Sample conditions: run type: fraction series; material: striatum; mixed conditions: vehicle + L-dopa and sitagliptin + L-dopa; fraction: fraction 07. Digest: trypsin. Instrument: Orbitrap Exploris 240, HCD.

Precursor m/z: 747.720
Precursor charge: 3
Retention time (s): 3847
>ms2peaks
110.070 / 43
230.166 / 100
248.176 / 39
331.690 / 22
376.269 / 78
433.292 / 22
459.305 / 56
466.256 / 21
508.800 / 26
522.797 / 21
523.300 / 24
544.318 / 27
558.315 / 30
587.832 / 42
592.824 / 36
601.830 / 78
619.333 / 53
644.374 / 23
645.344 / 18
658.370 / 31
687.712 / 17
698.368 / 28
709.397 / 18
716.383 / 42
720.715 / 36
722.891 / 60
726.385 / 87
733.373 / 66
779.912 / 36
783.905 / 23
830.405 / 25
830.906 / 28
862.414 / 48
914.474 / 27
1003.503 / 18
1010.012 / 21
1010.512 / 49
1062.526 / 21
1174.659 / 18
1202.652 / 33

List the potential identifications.
(+229.16)-EFRAPTLASLENC(+57.02)M(+15.99)K(+229.16) 0.99

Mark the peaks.
376.269 -> y1, 523.300 -> y2, 331.690 -> b3++, 466.256 -> b6++, 522.797 -> b7++, 558.315 -> b8++, 1202.652 -> b9, 601.830 -> b9++, 658.370 -> b10++, 722.891 -> b11++, 779.912 -> b12++, 459.305 -> y2-CH4SO, 619.333 -> y3-CH4SO, 733.373 -> y4-CH4SO, 862.414 -> y5-CH4SO, 1062.526 -> y7-CH4SO, 645.344 -> b3-NH3, 716.383 -> b4-NH3, 914.474 -> b6-NH3, 592.824 -> b9-H2O++, 1174.659 -> a9, 726.385 -> precursor-CH4SO+++, 230.166 -> tag ion

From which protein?
Translocation protein SEC63 homolog (Sec63, Q8VHE0), residues 354 to 368.

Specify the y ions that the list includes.
y1 and y2.

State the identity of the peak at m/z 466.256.
Ion: b6++. m/z: 466.256. Corresponds to the first 6 residues (EFRAPT), charge 2+.